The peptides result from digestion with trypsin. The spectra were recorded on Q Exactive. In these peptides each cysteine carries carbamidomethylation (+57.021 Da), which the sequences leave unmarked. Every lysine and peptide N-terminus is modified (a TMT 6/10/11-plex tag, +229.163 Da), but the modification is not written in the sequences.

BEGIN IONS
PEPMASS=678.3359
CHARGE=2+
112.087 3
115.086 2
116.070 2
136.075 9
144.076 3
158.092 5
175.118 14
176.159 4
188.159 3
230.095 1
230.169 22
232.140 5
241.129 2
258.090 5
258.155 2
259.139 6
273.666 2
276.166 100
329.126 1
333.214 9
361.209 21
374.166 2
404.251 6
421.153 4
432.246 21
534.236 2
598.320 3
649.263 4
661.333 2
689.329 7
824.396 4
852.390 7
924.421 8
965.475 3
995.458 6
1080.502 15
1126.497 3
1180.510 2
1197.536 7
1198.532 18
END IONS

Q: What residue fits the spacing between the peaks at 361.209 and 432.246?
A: Gap: 71.037 | Match: alanine (A) | Residue mass: 71.037

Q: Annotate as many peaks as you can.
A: y(1) +R 175.118; y(2) +T 276.166; y(7) 924.421; y(8) +A 995.458; b(1) +M 361.209; b(2) +A 432.246; b(4) +PC 689.329; b(5) +Y 852.390; b(6) +L 965.475; b(7) +D 1080.502; y(1)-NH3 158.092; y(2)-H2O 258.155; y(2)-NH3 259.139; y(3)-NH3 374.166; a(1) 333.214; a(2) 404.251; a(4) 661.333; a(5) 824.396; PC-CO internal 230.095; PC internal 258.090; APC internal 329.126; PCY internal 421.153; PCYL internal 534.236; PCYLD internal 649.263; immonium R-NH3 112.087; immonium Y 136.075; intact tag 230.169

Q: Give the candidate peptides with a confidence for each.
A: MAPCYLDTR, 99%

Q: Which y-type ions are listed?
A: y1, y2, y7 and y8.